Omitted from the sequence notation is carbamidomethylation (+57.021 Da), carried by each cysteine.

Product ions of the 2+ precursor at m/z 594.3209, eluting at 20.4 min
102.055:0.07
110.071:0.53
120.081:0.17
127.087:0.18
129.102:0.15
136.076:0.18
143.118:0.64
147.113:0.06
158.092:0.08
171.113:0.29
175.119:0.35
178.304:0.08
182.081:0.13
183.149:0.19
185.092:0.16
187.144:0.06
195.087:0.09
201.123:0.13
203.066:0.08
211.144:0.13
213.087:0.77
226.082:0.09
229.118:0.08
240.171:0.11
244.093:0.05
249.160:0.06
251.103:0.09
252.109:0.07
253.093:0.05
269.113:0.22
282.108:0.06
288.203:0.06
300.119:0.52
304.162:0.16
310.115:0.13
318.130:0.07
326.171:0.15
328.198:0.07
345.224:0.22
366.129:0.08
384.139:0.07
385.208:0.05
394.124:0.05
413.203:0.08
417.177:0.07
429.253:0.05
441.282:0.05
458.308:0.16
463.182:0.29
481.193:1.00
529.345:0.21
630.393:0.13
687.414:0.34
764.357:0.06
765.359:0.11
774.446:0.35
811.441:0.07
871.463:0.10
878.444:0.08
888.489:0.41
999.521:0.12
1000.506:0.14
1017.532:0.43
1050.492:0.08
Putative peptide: AVENSGTAIGLR
Probability: 99%
Other possibilities: nothing close
Modified residues: none
Share of listed intensity explained: 37%
Bond coverage: 10 of 11
Protein: Proteasome subunit alpha type (O3P69_015101, A0AAW0T3A2)
Residues: 30-41
Taxon: Scylla paramamosain
Fragment annotation: 175.119 (y1 +R), 288.203 (y2 +L), 345.224 (y3 +G), 458.308 (y4 +I), 529.345 (y5 +A), 630.393 (y6 +T), 687.414 (y7 +G), 774.446 (y8 +S), 888.489 (y9 +N), 1017.532 (y10 +E), 171.113 (b2 +AV), 158.092 (y1-NH3), 328.198 (y3-NH3), 441.282 (y4-NH3), 871.463 (y9-NH3), 999.521 (y10-H2O), 1000.506 (y10-NH3), 143.118 (a2), 102.055 (imm. E)

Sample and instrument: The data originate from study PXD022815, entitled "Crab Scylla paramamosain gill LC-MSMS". Sample origin: Scylla paramamosain. Peptides were generated by digestion with trypsin. Which instrument and fragmentation? Orbitrap Fusion Lumos and HCD.